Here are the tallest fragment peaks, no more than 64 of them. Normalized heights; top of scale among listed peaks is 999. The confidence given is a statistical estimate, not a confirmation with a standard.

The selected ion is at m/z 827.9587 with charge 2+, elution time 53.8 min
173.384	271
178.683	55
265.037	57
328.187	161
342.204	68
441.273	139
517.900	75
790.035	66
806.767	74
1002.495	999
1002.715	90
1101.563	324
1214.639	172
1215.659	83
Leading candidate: LVDLLVPLLDEMER (prob. 0.90)
Formula: C74H127N17O23S | Monoisotopic mass: 1653.9011 Da | Precursor mass error: +1.0 ppm | Explained intensity: 71% | Protein match: HTH-type transcriptional regulator McbR (mcbR1, A0A0D8FV19) | Protein positions: 153-166 | Protein's organism: Ferrimicrobium acidiphilum | Order taken from the database: L1-D3, P7-R14
Assigned peaks: 1002.495 = y8, 1101.563 = y9, 1214.639 = y10, 328.187 = b3, 441.273 = b4, 342.204 = internal DLL

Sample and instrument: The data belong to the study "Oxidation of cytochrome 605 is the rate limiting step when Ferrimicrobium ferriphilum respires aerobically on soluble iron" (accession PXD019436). The sample was taken from Ferrimicrobium acidiphilum DSM 19497. Sample details: strain: DSM 19497; material: cells. Proteins were digested with trypsin. The instrument in this experiment was Orbitrap Fusion; ions were fragmented by HCD.